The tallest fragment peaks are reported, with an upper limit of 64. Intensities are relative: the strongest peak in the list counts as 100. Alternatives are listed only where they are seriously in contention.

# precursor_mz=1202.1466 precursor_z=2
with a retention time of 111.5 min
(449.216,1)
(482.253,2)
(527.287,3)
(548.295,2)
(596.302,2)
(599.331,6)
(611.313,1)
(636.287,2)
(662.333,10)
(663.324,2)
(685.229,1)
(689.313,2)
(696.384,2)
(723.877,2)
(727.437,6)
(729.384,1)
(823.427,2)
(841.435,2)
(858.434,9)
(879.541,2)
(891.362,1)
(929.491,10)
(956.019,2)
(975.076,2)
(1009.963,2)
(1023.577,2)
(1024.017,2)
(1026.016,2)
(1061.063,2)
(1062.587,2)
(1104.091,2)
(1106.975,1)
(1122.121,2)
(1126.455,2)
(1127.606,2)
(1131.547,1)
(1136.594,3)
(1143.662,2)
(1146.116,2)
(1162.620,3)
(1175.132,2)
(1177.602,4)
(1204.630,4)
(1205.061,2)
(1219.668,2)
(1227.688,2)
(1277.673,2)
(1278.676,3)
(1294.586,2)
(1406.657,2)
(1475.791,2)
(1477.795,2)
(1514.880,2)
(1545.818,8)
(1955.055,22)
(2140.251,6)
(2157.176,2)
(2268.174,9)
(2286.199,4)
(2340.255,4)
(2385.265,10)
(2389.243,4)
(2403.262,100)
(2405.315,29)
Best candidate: VETGVLKPGM(+15.99)VVTFAPVNVTTEV (60%); or VETGVLKP(+15.99)GMVVTFAPVNVTTEV (40%)
Precursor neutral mass: 2402.279 Da
Peak assignments under the best match: 449.22 (y4), 548.30 (y5), 599.33 (b6), 662.33 (y6), 727.44 (b7), 729.38 (b14-NH3++), 841.44 (y8-NH3), 929.49 (y9), 1127.61 (b11), 1177.60 (y11), 1545.82 (b15), 1955.06 (b19), 2157.18 (b21), 2268.17 (b22-H2O), 2286.20 (b22), 2403.26 (precursor)

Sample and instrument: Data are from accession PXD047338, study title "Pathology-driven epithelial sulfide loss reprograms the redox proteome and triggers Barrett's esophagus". The specimen is from Homo sapiens. Proteins were cut into peptides with trypsin. Instrument = timsTOF Pro 2.